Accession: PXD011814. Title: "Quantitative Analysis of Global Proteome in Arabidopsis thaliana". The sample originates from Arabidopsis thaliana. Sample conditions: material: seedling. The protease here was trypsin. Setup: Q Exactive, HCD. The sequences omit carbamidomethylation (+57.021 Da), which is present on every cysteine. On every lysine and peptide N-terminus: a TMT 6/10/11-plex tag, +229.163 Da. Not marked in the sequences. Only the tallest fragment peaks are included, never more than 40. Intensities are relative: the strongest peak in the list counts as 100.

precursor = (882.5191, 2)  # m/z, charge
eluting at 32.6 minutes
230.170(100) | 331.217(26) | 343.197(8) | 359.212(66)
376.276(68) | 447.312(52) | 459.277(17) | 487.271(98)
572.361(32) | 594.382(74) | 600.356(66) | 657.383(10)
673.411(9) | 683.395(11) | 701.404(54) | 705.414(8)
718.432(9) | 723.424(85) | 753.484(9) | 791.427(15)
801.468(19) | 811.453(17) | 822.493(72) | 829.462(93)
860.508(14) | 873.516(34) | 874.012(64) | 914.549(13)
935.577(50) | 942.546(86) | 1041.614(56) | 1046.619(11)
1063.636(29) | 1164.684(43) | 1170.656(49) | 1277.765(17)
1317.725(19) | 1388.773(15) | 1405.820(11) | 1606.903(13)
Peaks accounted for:
ion	m/z
tag ion	230.170
a_1	331.217
QLT internal	343.197
b_1	359.212
y_1	376.276
y_2	447.312
a_2	459.277
b_2	487.271
a_3	572.361
y_3	594.382
b_3	600.356
a_4	673.411
b_4-H2O	683.395
b_4	701.404
y_4-H2O	705.414
y_4	723.424
a_5	801.468
b_5-H2O	811.453
y_5	822.493
b_5	829.462
prec-H2O++	873.516
prec-NH3++	874.012
a_6	914.549
y_6	935.577
b_6	942.546
b_7	1041.614
y_7	1063.636
y_8	1164.684
b_8	1170.656
y_9	1277.765
b_9	1317.725
b_10	1388.773
y_10	1405.820
Sequences that fit:
1) EQLTQLVEFAK, probability 99%
Elemental formula: C75[13C]8H136N16[15N]2O23 | Theoretical neutral mass: 1763.0235 Da | Precursor mass error: +0.1 ppm | Cleavages seen: 10 of 10 | Protein match: LL-diaminopimelate aminotransferase, chloroplastic (DAP, Q93ZN9) | Species: Arabidopsis thaliana | Precursor neutral mass: 1763.024 Da | Order taken from the database: none